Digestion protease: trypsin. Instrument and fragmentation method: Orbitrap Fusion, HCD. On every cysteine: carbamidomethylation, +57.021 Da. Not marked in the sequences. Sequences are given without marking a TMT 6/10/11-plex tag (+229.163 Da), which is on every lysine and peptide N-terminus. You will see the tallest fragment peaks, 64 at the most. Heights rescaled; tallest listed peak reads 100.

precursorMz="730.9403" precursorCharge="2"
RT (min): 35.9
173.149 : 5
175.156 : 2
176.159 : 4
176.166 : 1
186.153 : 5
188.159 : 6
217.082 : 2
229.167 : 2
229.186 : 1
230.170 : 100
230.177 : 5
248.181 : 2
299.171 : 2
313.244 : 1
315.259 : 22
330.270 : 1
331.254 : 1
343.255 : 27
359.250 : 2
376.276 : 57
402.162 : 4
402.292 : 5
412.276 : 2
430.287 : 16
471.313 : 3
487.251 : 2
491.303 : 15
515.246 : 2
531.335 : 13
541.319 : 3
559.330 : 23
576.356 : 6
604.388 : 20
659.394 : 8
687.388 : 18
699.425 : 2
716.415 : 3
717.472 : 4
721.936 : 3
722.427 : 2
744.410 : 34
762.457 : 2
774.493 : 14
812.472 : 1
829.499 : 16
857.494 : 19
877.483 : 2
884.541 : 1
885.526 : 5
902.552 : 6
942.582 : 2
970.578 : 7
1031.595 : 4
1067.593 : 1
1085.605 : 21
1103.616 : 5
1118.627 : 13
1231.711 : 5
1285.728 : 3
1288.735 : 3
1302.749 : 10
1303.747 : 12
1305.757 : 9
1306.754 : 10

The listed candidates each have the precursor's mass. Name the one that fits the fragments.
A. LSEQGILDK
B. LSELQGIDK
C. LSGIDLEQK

The answer is A. Matches (b and y ions) = 16 for A, 12 for B and 6 for C.

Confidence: near certain, 99%
Fragment matches: 217.08 = internal SE, 230.17 = cleaved tag, 299.17 = internal QGI, 315.26 = a1, 343.26 = b1, 359.25 = y1-NH3, 376.28 = y1, 402.16 = internal SEQG, 402.29 = a2, 412.28 = b2-H2O, 430.29 = b2, 491.30 = y2, 531.34 = a3, 541.32 = b3-H2O, 559.33 = b3, 604.39 = y3, 659.39 = a4, 687.39 = b4, 716.42 = a5, 717.47 = y4, 721.94 = precursor-H2O^2, 722.43 = precursor-NH3^2, 744.41 = b5, 774.49 = y5, 829.50 = a6, 857.49 = b6, 884.54 = y6-H2O, 885.53 = y6-NH3, 902.55 = y6, 942.58 = a7, 970.58 = b7, 1031.60 = y7, 1067.59 = b8-H2O, 1085.61 = b8, 1118.63 = y8